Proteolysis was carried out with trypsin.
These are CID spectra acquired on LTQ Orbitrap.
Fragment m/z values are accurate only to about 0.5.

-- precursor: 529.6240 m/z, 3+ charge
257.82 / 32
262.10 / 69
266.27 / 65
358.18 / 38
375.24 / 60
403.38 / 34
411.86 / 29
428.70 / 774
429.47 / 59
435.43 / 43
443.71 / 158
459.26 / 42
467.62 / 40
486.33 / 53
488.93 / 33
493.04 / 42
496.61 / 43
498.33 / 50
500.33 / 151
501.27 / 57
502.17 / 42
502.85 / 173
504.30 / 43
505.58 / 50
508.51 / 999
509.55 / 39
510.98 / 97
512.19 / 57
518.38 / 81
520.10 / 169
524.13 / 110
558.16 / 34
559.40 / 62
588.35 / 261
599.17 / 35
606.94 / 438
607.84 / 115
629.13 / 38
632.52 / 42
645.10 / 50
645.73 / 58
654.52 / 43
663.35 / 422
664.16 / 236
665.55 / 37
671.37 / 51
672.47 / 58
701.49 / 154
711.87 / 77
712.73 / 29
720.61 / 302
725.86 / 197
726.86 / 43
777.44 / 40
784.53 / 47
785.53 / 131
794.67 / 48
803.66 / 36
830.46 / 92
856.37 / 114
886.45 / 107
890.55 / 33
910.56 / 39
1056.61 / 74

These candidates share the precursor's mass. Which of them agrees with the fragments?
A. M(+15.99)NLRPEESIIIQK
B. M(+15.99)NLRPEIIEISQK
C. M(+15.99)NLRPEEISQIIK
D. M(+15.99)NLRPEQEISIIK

M(+15.99)NLRPEEISQIIK, choice C. The counts of b and y ions that match are 12 for A, 9 for B, 16 for C and 11 for D.

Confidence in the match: confident, 99%
Peak identities:
588.35	y5
701.49	y6
830.46	y7
1056.61	y9
606.94	y10^2
663.35	y11^2
720.61	y12^2
262.10	b2
375.24	b3
886.45	b7
443.71	b7^2
500.33	b8^2
358.18	b3-NH3